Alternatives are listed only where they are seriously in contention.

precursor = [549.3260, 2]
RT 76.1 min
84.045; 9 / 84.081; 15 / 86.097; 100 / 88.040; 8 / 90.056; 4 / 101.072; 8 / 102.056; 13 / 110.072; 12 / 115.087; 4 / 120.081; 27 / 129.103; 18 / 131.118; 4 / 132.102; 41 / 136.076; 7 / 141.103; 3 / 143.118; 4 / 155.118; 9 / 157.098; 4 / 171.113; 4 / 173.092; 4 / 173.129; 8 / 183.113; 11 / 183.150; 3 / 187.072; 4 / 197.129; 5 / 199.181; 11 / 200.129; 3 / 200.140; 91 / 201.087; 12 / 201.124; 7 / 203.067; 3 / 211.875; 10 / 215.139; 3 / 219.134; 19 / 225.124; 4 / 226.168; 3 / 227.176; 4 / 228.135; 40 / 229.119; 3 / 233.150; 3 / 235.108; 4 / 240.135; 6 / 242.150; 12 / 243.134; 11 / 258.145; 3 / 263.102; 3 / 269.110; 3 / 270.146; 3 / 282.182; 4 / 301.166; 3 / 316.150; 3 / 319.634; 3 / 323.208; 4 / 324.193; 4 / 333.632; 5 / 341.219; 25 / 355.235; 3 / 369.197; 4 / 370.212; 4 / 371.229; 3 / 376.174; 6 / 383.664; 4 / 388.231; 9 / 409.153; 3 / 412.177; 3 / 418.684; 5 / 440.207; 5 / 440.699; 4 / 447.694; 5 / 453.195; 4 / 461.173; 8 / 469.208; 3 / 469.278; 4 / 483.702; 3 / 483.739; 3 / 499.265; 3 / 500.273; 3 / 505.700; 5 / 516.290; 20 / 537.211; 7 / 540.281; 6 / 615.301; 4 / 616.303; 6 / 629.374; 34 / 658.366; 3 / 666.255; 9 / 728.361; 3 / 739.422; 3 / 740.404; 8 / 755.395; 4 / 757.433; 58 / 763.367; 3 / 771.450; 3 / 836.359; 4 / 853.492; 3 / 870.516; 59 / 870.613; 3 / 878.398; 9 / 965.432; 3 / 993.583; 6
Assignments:
- imm. Q-NH3, 84.045
- imm. L/I, 86.097
- imm. Q, 101.072
- int(LL-CO), 199.181
- a2, 200.140
- int(LL), 227.176
- b2, 228.135
- int(LQ), 242.150
- b3-H2O, 323.208
- b3-NH3, 324.193
- b3, 341.219
- int(LLQ), 355.235
- int(QIQ), 370.212
- y3, 388.231
- b4, 469.278
- y4-NH3, 499.265
- y4, 516.290
- y5, 629.374
- y6-NH3, 740.404
- y6, 757.433
- y7-NH3, 853.492
- y7, 870.516
Suggested sequence: NLLQIQRNV
Reliability: secure, 99%
Other contenders: none found
PTMs: none
Chemical formula: C47H84N16O14
Calculated monoisotopic mass: 1096.6353 Da
Mass error: +2.0 ppm
Backbone bonds with an ion: 5 of 8
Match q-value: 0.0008
Neutral mass: 1096.637 Da

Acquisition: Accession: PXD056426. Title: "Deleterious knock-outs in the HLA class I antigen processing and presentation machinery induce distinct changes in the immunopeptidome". Sample species: Homo sapiens. Experimental condition: strain: HAP1; material: cultured cells; extract: HLA class I immunopeptides (W6/32 immunoprecipitation). These peptides were analyzed without prior protease digestion. How were the spectra acquired? On Q Exactive HF, using HCD.